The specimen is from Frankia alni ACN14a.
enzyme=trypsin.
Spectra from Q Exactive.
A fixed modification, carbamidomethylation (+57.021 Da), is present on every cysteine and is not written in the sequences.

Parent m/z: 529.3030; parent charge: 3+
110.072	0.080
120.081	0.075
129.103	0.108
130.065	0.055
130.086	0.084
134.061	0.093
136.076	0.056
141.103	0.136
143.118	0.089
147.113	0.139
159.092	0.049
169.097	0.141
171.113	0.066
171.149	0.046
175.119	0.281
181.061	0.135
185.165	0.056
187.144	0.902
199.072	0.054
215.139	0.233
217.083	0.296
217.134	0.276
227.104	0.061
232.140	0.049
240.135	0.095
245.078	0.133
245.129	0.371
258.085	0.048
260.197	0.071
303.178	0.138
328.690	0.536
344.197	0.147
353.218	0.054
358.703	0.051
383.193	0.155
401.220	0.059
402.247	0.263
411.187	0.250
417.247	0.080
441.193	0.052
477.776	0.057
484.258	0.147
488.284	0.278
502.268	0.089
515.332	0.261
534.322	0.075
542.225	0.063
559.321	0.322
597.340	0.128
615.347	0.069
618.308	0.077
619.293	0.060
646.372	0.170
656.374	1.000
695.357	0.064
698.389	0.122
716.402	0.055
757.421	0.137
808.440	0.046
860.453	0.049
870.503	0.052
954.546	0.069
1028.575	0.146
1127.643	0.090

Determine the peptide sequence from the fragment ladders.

The precursor at m/z 529.3030, charge 3+, has a neutral mass of 1584.887 Da.

y ions: C-terminus first, starting mass water plus a proton (19.018):
y1 175.119: +156.101 = R
y3 417.247: +242.128 = a gap, perhaps E + L/I, or K + N
y4 488.284: +71.037 = A
y5 559.321: +71.037 = A
y6 656.374: +97.053 = P
y7 757.421: +101.047 = T
y8 870.503: +113.082 = L/I
y10 1028.575: +158.072 = a gap, perhaps A + S, or G + T
y11 1127.643: +99.068 = V
End of the y ladder to MH+: 458.25 = a stretch that the mass alone does not identify

b series from the N-terminal end, starting value H+ (1.007):
b2 215.139: +214.132 = a gap, perhaps L/I + T
b ion 615.347: +400.208 = a stretch that the mass alone does not identify
b ion 716.402: +101.055 = T

From b 215.139, y 1127.643 and the neutral mass: 244.12 = a gap, perhaps F + P, or L/I + M
From b 615.347, y 1028.575 and the neutral mass: 57.02 = G

So far the sequence reads [gap 214.132][gap 244.12]VGTLTPAA[gap 242.128]R, with masses in place of the unread parts. L is written for L/I.

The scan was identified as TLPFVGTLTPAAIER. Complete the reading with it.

- TL: calculated 214.132, observed 214.132
- PF: calculated 244.121, observed 244.12
- IE: calculated 242.127, observed 242.128
The whole peptide comes to 1584.888 Da, against 1584.887 measured.

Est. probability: 0.99
Assignments: 656.374 -> y(6)+; 187.144 -> a(2)+; 328.690 -> y(6)++; 245.129 -> internal PF; 559.321 -> y(5)+; 175.119 -> y(1)+; 488.284 -> y(4)+; 217.134 -> internal PF-CO; 215.139 -> b(2)+; 344.197 -> internal PFV; 1028.575 -> y(10)+; 169.097 -> internal PA; 757.421 -> y(7)+; 141.103 -> internal PA-CO; 597.340 -> b(6)-H2O+; 698.389 -> b(7)-H2O+; 240.135 -> internal PAA; 1127.643 -> y(11)+; 502.268 -> internal PFVGT; 417.247 -> y(3)+; 120.081 -> F immonium; 615.347 -> b(6)+; 401.220 -> internal PFVG; 716.402 -> b(7)+; 353.218 -> internal PAAI; 870.503 -> y(8)+